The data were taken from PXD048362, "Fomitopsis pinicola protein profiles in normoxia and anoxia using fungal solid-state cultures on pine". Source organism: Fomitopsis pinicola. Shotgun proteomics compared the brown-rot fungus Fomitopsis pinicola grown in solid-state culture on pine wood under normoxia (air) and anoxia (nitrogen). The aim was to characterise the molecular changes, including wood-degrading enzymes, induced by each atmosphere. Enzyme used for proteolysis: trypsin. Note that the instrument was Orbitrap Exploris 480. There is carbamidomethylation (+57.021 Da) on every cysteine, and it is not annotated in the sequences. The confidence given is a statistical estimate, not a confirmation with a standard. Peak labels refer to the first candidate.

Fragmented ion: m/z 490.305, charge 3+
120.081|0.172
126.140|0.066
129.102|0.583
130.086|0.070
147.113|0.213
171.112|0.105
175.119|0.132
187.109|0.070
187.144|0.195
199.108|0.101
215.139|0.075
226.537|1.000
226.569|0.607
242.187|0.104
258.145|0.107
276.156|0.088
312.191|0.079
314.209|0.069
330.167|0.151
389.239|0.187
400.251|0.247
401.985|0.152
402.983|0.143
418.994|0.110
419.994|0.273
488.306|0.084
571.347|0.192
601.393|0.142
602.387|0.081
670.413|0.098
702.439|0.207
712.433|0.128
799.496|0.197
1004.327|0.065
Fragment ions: {"y1 +K": 147.113, "y2 +E": 276.156, "y3 +L": 389.239, "y4 +V": 488.306, "y5 +L": 601.393, "y6 +T": 702.439, "y7 +P": 799.496, "y7++": 400.251, "b2 +LK": 242.187, "b5 +TLD": 571.347, "b6 +V": 670.413, "y1-H2O": 129.102, "y1-NH3": 130.086, "y2-H2O": 258.145, "internal PTL": 312.191, "internal TLV": 314.209, "internal TLD": 330.167}
Sequence: LKTLDVPTLVLEK
Posterior probability: 99%
Lower-ranked matches: nothing close
Modifications: none | Formula: C68H121N15O20 | Theoretical neutral mass: 1467.8912 Da | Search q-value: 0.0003 | From protein: FAD/NAD-binding domain-containing protein (FOMPIDRAFT_161661, S8FBB3) | Residues: 228-240 | Residues whose order the peaks leave open: L1-K2, T3-D5